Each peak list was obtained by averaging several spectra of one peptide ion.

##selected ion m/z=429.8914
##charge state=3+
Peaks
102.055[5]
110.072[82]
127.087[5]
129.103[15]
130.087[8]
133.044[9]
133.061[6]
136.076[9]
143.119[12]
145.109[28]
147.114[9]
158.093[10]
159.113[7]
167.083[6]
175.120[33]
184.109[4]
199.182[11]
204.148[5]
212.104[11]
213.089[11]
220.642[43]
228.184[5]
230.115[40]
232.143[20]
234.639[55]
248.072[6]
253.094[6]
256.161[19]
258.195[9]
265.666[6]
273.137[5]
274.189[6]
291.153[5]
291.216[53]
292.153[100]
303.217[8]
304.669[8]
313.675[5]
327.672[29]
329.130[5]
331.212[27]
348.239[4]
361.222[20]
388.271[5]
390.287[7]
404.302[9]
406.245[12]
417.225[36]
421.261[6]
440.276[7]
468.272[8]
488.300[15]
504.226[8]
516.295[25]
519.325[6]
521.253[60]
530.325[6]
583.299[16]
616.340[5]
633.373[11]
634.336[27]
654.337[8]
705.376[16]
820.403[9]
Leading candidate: (itraq4)-SVHDALC(cam)SVR (confident, 99%)
Elemental formula: C50[13C]3H90N17[15N]O17S
Theoretical neutral mass: 1286.6523 Da
Intensity explained: 56%
Bonds covered: 9 of 9
Fragment matches: {"175.120": "y1", "274.189": "y2", "361.222": "y3", "521.253": "y4", "634.336": "y5", "705.376": "y6", "820.403": "y7", "232.143": "b1", "331.212": "b2", "468.272": "b3", "234.639": "b3(2+)", "583.299": "b4", "292.153": "b4(2+)", "654.337": "b5", "327.672": "b5(2+)", "158.093": "y1-NH3", "504.226": "y4-NH3", "204.148": "a1", "303.217": "a2", "440.276": "a3", "248.072": "internal C(cam)S", "253.094": "internal HD", "110.072": "Imm-H", "133.044": "Imm-C(cam)", "145.109": "intact tag"}

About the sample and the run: Sample origin: Plasmodium falciparum. Fragmentation method: HCD.